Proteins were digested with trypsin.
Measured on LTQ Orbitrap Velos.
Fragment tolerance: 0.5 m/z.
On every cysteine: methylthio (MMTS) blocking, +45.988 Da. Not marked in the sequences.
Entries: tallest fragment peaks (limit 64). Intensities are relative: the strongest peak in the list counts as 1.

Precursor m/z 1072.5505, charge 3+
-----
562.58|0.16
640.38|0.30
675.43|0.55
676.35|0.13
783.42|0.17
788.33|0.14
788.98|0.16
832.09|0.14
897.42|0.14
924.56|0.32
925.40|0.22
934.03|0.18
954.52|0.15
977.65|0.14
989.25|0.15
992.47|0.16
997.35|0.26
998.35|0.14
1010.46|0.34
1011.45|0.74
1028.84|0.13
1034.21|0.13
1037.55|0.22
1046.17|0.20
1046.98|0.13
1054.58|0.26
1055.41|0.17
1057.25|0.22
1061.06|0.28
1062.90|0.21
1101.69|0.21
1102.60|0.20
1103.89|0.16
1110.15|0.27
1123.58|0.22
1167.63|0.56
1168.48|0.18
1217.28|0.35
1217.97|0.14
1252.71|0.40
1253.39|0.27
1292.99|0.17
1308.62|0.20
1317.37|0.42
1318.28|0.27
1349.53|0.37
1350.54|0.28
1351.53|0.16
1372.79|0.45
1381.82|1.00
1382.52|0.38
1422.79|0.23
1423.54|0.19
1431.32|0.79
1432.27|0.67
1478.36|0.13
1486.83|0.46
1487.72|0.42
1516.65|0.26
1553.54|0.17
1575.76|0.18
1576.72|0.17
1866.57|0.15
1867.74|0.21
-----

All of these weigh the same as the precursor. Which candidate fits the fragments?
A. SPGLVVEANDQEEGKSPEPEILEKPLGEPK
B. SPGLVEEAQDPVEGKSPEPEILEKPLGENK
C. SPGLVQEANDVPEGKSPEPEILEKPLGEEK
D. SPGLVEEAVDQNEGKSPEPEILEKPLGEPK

D = SPGLVEEAVDQNEGKSPEPEILEKPLGEPK.

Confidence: almost certain
Peak assignments: 640.38 [y6], 897.42 [y8], 1010.46 [y9], 1123.58 [y10], 1349.53 [y12], 675.43 [y12²⁺], 1575.76 [y14], 788.33 [y14²⁺], 832.09 [y15²⁺], 924.56 [y17²⁺], 989.25 [y18²⁺], 1046.17 [y19²⁺], 1110.15 [y20²⁺], 1167.63 [y21²⁺], 1217.28 [y22²⁺], 1317.37 [y24²⁺], 1381.82 [y25²⁺], 1431.32 [y26²⁺], 954.52 [y26³⁺], 1516.65 [y28²⁺], 1011.45 [y28³⁺], 783.42 [b8], 997.35 [b10], 1553.54 [b15], 1866.57 [b18], 934.03 [b18²⁺], 1103.89 [b21²⁺], 1486.83 [b28²⁺], 992.47 [y9-H2O or y27³⁺], 1252.71 [y11 or y23²⁺], 998.35 [b10 M+1], 1576.72 [y14 M+1], 1867.74 [b18 M+1]